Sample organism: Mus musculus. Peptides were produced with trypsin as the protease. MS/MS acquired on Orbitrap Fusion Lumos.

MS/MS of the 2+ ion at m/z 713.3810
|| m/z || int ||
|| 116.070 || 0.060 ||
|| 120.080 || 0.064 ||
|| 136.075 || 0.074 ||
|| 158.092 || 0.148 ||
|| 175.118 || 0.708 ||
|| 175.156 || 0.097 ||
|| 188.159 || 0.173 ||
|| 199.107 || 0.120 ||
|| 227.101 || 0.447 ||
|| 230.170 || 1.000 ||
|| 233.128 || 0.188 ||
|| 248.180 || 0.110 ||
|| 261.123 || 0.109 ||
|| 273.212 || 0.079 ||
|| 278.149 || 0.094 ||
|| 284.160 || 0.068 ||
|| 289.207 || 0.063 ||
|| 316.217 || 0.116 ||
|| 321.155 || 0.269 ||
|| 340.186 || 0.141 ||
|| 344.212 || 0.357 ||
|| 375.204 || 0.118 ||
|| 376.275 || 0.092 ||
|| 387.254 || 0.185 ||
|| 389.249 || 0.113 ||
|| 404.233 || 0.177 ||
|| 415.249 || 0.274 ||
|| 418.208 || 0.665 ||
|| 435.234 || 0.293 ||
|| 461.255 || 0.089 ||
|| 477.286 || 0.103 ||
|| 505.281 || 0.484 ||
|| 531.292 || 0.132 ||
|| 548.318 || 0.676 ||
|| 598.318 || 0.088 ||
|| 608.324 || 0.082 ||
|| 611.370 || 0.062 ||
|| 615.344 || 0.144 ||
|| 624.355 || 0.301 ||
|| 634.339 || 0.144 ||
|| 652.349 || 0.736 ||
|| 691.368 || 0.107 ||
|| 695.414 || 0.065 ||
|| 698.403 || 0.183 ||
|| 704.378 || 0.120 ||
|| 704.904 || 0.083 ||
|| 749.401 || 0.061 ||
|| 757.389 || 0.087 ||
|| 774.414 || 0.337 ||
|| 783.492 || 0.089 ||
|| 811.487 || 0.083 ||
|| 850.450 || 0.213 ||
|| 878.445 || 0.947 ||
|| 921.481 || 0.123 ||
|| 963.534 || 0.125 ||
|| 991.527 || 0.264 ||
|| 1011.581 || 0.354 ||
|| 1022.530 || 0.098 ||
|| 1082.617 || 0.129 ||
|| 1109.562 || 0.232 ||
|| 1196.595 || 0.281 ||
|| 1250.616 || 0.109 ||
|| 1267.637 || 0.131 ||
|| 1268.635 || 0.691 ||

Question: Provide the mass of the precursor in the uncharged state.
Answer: A neutral mass of 1424.747 Da follows from (m/z − 1.00728) × 2.

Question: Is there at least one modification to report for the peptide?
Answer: Yes. Present: a TMT 6/10/11-plex tag on the N-terminus.

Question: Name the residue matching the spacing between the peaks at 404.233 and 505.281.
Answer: The match is threonine (T): gap 101.048, residue mass 101.048.

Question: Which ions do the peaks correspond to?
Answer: 120.080 Imm-F | 136.075 Imm-Y | 158.092 y1-NH3 | 175.118 y1 | 199.107 PE-CO internal | 227.101 PE internal | 230.170 whole tag | 233.128 PY-CO internal | 261.123 PY internal | 289.207 a1 | 321.155 y2-NH3 | 340.186 PEL internal | 404.233 b2 | 418.208 y3-NH3 | 435.234 y3 | 477.286 a3 | 505.281 b3 | 531.292 y4-NH3 | 548.318 y4 | 624.355 a4 | 634.339 b4-H2O | 652.349 b4 | 704.378 precursor-H2O^2 | 749.401 b5 | 757.389 y6-NH3 | 774.414 y6 | 850.450 a6 | 878.445 b6 | 921.481 y7 | 963.534 a7 | 991.527 b7 | 1022.530 y8 | 1109.562 y9

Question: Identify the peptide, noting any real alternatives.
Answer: {"(tmt)-SSTFPELPYR": "secure"}

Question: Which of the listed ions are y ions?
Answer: y1, y3, y4, y6, y7, y8 and y9.